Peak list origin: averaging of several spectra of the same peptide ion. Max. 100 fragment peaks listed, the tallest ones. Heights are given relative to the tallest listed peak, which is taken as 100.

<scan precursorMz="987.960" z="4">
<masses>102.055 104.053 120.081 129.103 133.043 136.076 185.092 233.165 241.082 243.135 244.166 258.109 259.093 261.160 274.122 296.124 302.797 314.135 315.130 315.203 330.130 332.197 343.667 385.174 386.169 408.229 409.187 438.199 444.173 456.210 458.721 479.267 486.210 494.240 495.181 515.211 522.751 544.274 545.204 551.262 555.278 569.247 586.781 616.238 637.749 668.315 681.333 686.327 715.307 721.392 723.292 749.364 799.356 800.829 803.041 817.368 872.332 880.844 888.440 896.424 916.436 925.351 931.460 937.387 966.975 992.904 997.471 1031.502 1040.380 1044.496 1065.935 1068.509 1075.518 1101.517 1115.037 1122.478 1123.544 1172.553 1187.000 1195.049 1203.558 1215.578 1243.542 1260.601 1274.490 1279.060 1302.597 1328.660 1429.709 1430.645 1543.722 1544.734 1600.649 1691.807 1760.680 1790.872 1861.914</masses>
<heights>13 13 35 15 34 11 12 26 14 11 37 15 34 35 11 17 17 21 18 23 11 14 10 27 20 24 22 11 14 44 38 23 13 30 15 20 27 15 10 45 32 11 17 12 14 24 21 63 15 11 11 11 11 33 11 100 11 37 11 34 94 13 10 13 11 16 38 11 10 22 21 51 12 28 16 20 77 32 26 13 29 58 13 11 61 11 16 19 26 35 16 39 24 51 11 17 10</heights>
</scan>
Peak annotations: 817.37 is b7, 916.44 is b8, 1123.54 is y21^2, 686.33 is b6, 1215.58 is y11, 1691.81 is y15, 1068.51 is y10, 551.26 is b11^2, 456.21 is int(PSEAA), 1544.73 is y14, 997.47 is y9, 458.72 is b8^2, 244.17 is y2, 1430.65 is b14, 120.08 is imm F, 261.16 is int(LF), 896.42 is y8, 133.04 is imm C(cam), 259.09 is int(EE), 555.28 is int(PSEAAV), 1172.55 is b12, 494.24 is b9^2, 1203.56 is y22^2, 1101.52 is b11, 522.75 is b10^2, 385.17 is int(PSEA), 1429.71 is y13, 233.17 is int(LF-28), 668.32 is b6-18, 315.20 is y3, 1044.50 is b10, 409.19 is b7^2, 314.14 is int(PSE), 681.33 is y6, 1328.66 is y12, 315.13 is int(GGAE), 586.78 is b12^2, 1790.87 is y16, 296.12 is int(PSE-18), 1115.04 is y21-17^2, 1543.72 is b15, 129.10 is y1-18, 544.27 is y5, 258.11 is int(GAE), 332.20 is int(LFA), 241.08 is int(EE-18), 486.21 is b4, 102.06 is imm E, 104.05 is imm M, 1195.05 is y22-17^2, 185.09 is int(PS), 274.12 is int(LC(cam)), 330.13 is int(AEE), 569.25 is b5-18, 1031.50 is y19^2, 888.44 is a8, 243.14 is int(EL), 799.36 is b7-18, 136.08 is imm Y, 966.98 is y18^2, 749.36 is y21^3, 931.46 is y17^2, 1861.91 is y17, 343.67 is b6^2
Leading candidate: HGYQTVMVAGGAEELC(cam)PSEAAVFDTLFATSQHNDAPK
Match confidence: almost certain, 99%
Modified residues: carbamidomethylation on C16; Chemical formula: C171H258N46O58S2; Theoretical neutral mass: 3947.8095 Da; Share of listed intensity explained: 75%; Order not fixed by the main ion series: H1-Q4, T5-V6, P17-S18, S30-Q31, N33-D34, P36-K37

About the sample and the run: The sample material stems from Escherichia coli. Tandem mass spectra were obtained by HCD.